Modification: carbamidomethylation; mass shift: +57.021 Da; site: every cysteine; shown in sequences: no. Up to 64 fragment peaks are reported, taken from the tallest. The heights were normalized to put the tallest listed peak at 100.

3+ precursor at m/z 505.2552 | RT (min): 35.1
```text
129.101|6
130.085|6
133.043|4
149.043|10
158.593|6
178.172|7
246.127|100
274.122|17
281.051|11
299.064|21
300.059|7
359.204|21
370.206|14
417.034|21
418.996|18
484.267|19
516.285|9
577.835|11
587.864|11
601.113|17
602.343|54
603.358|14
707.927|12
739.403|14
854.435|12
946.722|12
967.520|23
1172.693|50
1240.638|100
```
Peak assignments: y1-H2O = 129.101; y1-NH3 = 130.085; a1 = 133.043; a2 = 246.127; b2 = 274.122; y7++ = 370.206; y9++ = 484.267; y6 = 602.343; y7 = 739.403; y8 = 854.435; y9 = 967.520; y11 = 1240.638
Peptide candidates:
  CICILDHPVASTK - 90%
Modifications: only the fixed ones; Precursor mass error: +0.6 ppm; Matched intensity: 59%; Protein: Rab GDP dissociation inhibitor (Gdi, Q9VLB7); Species: Drosophila melanogaster; Residues the ladder does not order: C1-I2, C3-I4, P8-K13

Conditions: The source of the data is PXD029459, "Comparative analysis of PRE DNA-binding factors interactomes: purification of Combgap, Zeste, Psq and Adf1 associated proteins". The sample under study is from Drosophila melanogaster. Sample details: strain: S2 cells; material: nuclear extract; extract: immunoprecipitation eluate. The digest was prepared with trypsin. Mass spectrometer used: Orbitrap Fusion Lumos.